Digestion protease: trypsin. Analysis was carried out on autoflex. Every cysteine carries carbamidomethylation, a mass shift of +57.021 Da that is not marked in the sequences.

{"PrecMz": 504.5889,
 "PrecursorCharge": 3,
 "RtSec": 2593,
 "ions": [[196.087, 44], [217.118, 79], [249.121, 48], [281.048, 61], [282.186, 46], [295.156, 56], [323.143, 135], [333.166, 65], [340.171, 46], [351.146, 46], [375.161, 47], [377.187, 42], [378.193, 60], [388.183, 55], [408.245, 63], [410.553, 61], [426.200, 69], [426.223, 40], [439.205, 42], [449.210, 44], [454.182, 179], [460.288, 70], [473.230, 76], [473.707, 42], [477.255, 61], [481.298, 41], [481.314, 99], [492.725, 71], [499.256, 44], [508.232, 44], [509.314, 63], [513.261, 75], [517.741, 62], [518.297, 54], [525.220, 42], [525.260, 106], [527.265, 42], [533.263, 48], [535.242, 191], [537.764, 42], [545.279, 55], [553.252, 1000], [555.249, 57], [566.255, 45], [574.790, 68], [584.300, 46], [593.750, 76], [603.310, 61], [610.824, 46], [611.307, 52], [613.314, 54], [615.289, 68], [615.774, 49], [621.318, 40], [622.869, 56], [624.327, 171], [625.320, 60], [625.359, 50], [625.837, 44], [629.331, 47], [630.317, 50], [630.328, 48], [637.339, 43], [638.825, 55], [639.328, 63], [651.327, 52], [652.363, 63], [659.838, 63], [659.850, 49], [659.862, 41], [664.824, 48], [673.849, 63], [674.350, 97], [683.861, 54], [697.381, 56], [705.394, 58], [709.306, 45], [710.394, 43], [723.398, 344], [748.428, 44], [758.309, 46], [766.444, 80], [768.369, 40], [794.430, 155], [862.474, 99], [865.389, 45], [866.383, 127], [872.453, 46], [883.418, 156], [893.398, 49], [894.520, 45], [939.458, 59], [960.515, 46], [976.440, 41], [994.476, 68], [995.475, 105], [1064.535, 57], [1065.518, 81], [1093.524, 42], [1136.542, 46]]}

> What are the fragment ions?
  553.252 b6
  535.242 b6-H2O
  454.182 b5
  323.143 b4
  866.383 b9
  525.260 a6
  862.474 y8
  674.350 b14++ M+1
  994.476 b10
  652.363 internal PTDKPL
  673.849 b14++
  518.297 y5
  629.331 b13-H2O++
  537.764 b11-NH3++

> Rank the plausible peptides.
GAGHMVPTDKPLAAF
Confidence: 99%
Lower-ranked matches: -